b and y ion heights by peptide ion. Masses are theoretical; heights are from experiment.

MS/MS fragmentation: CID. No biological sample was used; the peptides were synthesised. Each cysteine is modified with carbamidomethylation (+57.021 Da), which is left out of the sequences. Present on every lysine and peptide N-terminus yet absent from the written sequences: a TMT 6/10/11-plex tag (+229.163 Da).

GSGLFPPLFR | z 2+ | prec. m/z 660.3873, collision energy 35
691.398 [100] = b5
544.329 [47] = b4
629.377 [42] = y5
776.445 [19] = y6
998.587 [17] = b8
1145.656 [14] = b9
431.245 [13] = b3
946.551 [10] = y8
1033.583 [8] = y9
287.192 [6] = b1
374.224 [6] = b2
517.295 [6] = y9++
532.324 [5] = y4
788.450 [5] = b6
889.529 [4] = y7
473.779 [3] = y8++
322.187 [2] = y2

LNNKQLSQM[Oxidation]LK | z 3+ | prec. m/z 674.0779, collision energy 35
585.374 [100] = b6++
692.919 [56] = b8++
528.832 [50] = b5++
628.890 [38] = b7++
571.340 [33] = b3
839.490 [33] = y10++
376.276 [27] = y1
766.437 [27] = b9++
822.979 [27] = b10++
489.360 [25] = y2
851.486 [25] = y5
764.454 [17] = y4
343.254 [15] = b1
464.803 [15] = b4++
636.395 [15] = y3
725.447 [10] = y8++
782.468 [8] = y9++
964.570 [6] = y6
457.297 [4] = b2
928.598 [2] = b4
1169.741 [2] = b6

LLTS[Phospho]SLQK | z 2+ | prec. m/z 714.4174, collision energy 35
704.450 [100] = y4
456.338 [84] = b2
343.254 [81] = b1
376.276 [74] = y1
557.386 [50] = b3
504.334 [49] = y2
617.418 [36] = y3
1052.559 [31] = b7
972.496 [23] = y6
1085.581 [23] = y7
871.449 [20] = y5
924.500 [17] = b6
486.752 [10] = y6++
543.294 [4] = y7++
724.384 [3] = b4
811.416 [3] = b5

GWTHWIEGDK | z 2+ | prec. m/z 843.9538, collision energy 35
376.276 [100] = y1
1311.632 [86] = b9
548.324 [55] = y3
790.451 [54] = y5
976.530 [51] = y6
897.457 [40] = b5
711.378 [39] = b4
677.367 [36] = y4
1113.589 [36] = y7
1010.541 [34] = b6
1139.583 [32] = b7
473.271 [28] = b2
574.319 [25] = b3
1214.637 [23] = y8
287.192 [8] = b1
491.303 [7] = y2
1196.605 [6] = b8
557.298 [4] = y7++
488.769 [2] = y6++
700.862 [2] = y9++
1400.716 [2] = y9
449.232 [1] = b5++

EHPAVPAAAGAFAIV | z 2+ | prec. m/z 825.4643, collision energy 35
710.383 [100] = b13++
766.925 [64] = b14++
674.864 [53] = b12++
601.330 [38] = b11++
763.430 [32] = b5
565.811 [13] = b10++
887.499 [13] = y10
496.272 [5] = b2
537.301 [5] = b9++
1073.594 [4] = b9
664.362 [3] = b4
1002.557 [3] = b8
1154.657 [3] = y13
1201.653 [3] = b11
501.782 [2] = b8++
931.520 [2] = b7
1291.716 [2] = y14
1130.616 [1] = b10

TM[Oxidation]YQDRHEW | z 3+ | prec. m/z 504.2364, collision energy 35
589.285 [100] = b7++
653.806 [100] = b8++
205.097 [22] = y1
314.154 [22] = y4++
478.253 [22] = b2
471.199 [17] = y3
520.755 [17] = b6++
742.327 [11] = y5
884.402 [11] = b5
371.667 [6] = y5++
641.317 [6] = b3

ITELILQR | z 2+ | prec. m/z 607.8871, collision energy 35
799.513 [100] = b5
872.520 [93] = y7
686.429 [76] = b4
573.345 [52] = b3
642.430 [49] = y5
912.597 [47] = b6
1040.655 [30] = b7
343.254 [29] = b1
771.472 [26] = y6
529.346 [15] = y4
444.302 [12] = b2
416.262 [11] = y3
175.119 [10] = y1
303.178 [5] = y2
321.719 [2] = y5++
436.764 [2] = y7++
386.240 [1] = y6++

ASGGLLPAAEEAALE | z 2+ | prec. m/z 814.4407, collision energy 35
728.450 [100] = b6
900.431 [61] = y9
615.366 [18] = b5
967.577 [18] = b9
732.341 [14] = y7
1013.515 [14] = y10
1367.737 [14] = b13
661.304 [11] = y6
1096.620 [11] = b10
1296.700 [11] = b12
896.540 [7] = b8
1225.663 [7] = b11
532.261 [4] = y5